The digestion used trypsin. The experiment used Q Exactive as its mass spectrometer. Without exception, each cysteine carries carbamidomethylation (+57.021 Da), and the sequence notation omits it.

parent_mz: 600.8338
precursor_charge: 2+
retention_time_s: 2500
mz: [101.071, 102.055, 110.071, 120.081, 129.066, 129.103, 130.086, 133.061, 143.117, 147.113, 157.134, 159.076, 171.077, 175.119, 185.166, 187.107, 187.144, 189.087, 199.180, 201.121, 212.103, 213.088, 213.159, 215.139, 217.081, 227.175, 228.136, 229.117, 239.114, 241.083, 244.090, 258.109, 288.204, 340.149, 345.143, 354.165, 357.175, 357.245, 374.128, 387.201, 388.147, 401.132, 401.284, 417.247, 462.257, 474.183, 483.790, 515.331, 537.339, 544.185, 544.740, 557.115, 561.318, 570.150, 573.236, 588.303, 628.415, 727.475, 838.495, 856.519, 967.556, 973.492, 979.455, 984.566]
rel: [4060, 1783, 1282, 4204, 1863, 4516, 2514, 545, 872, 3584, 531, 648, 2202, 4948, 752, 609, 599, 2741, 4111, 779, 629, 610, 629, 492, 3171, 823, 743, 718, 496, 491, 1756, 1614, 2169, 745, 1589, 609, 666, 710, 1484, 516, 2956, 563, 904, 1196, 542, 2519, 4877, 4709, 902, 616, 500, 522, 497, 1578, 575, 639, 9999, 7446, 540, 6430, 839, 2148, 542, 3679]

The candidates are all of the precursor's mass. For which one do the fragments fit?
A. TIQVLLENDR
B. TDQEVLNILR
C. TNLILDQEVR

The answer is B, TDQEVLNILR. Matched b and y ions: 2 for A, 11 for B and 1 for C.

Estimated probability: 0.99
Assignments: 101.071 (immonium Q), 102.055 (immonium E), 175.119 (y1), 185.166 (int. VL-CO), 189.087 (a2), 199.180 (int. IL-CO), 201.121 (int. EV-CO), 213.159 (int. VL), 217.081 (b2), 227.175 (int. IL), 228.136 (int. LN), 229.117 (int. EV), 244.090 (int. DQ), 258.109 (int. QE), 288.204 (y2), 345.143 (b3), 357.175 (int. QEV), 401.284 (y3), 474.183 (b4), 483.790 (y8-H2O++), 515.331 (y4), 628.415 (y5), 727.475 (y6), 856.519 (y7), 967.556 (y8-NH3), 984.566 (y8)